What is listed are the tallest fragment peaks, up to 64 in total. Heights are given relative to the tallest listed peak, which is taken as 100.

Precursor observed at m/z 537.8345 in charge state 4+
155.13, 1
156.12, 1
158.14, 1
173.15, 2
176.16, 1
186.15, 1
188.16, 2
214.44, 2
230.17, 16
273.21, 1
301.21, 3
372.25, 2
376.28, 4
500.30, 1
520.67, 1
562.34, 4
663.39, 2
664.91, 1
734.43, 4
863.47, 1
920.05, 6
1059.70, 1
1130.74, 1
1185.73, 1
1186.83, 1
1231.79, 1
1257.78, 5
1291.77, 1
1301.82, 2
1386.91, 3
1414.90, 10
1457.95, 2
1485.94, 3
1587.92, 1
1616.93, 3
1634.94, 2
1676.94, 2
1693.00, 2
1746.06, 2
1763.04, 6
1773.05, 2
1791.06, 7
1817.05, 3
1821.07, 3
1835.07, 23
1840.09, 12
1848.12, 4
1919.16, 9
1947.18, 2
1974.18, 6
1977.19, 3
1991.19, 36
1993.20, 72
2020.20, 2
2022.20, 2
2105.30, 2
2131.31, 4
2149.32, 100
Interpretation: [TMT6plex]-AAQK[TMT6plex]K[TMT6plex]AEATGEK[TMT6plex]
Posterior probability: 90%
Modifications: a TMT 6/10/11-plex tag on the N-terminus, a TMT 6/10/11-plex tag on K4, a TMT 6/10/11-plex tag on K5 and a TMT 6/10/11-plex tag on K12; Elemental formula: C83[13C]16H170N20[15N]4O27; Precursor mass error: +0.2 ppm; Explained intensity: 16%; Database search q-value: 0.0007; From protein: High mobility group protein HMGI-C (HMGA2, P52926); Protein positions: 63-74; Taxon: Homo sapiens; Observed mass: 2147.309 Da
Annotation: 376.28 is y1, 562.34 is y3, 663.39 is y4, 734.43 is y5, 863.47 is y6, 1291.77 is y8, 1848.12 is y11, 301.21 is b1, 372.25 is b2, 500.30 is b3, 1414.90 is b7, 1485.94 is b8, 1773.05 is b11, 273.21 is a1, 1386.91 is a7, 1457.95 is a8, 230.17 is tag ion

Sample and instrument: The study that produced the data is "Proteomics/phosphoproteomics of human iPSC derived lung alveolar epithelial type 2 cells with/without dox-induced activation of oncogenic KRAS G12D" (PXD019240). The sample comes from Homo sapiens. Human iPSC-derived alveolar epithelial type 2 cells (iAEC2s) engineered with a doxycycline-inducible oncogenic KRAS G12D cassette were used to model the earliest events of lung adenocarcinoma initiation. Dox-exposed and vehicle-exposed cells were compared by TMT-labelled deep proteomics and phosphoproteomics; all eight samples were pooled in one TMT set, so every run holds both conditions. Sample details: strain: iPSC line with NKX2-1 GFP and SFTPC tdTomato reporters; material: iPSC-derived alveolar epithelial type 2 cells; genotype: doxycycline-inducible KRAS G12D in AAVS1; extract: whole proteome; tmt mix: doxycycline vs vehicle. The proteins had been digested by trypsin. Data were collected on Q Exactive HF-X. Note that fragments of known charge are reported as if singly charged.